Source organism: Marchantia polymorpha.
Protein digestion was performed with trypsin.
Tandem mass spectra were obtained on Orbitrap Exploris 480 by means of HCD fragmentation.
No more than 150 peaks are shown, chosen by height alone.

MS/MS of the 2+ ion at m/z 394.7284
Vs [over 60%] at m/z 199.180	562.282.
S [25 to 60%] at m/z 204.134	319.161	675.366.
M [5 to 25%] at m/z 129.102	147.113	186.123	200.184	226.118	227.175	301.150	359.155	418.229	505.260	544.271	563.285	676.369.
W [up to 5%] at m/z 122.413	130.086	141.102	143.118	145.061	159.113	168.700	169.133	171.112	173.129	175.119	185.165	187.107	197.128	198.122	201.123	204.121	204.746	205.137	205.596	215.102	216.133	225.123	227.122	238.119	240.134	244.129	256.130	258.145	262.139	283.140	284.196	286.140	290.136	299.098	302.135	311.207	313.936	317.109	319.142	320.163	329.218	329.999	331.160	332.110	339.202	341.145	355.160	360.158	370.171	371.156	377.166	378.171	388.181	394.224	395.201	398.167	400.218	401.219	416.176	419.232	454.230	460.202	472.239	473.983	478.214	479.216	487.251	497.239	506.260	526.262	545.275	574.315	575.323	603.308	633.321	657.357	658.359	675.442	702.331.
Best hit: IIGSVDGK - almost certain
Elemental formula: C34H61N9O12
Monoisotopic mass: 787.4440 Da
Error: -2.2 ppm
Share of listed intensity explained: 84%
Backbone bonds with an ion: 7 of 7
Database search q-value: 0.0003
Precursor neutral mass: 787.442 Da
Stretches of unproven order: none
Fragment annotation: 129.10 (y1-18); 130.09 (y1-17); 143.12 (int. IG-28); 145.06 (int. GS); 147.11 (y1); 171.11 (int. IG); 186.12 (y2-18); 187.11 (y2-17); 199.18 (a2); 200.18 (a2 M+1); 204.13 (y2); 205.14 (y2 M+1); 215.10 (int. VD); 227.18 (b2); 240.13 (int. IGS-18); 244.13 (y5-18^2); 258.15 (int. IGS); 284.20 (b3); 301.15 (y3-18); 302.14 (y3-17); 319.16 (y3); 320.16 (y3 M+1); 359.16 (int. GSVD); 360.16 (int. GSVD M+1); 400.22 (y4-18); 401.22 (y4-18 M+1); 418.23 (y4); 419.23 (y4 M+1); 487.25 (y5-18); 505.26 (y5); 506.26 (y5 M+1); 544.27 (y6-18); 545.28 (y6-18 M+1); 562.28 (y6); 563.29 (y6 M+1); 657.36 (y7-18); 658.36 (y7-18 M+1); 675.37 (y7); 676.37 (y7 M+1)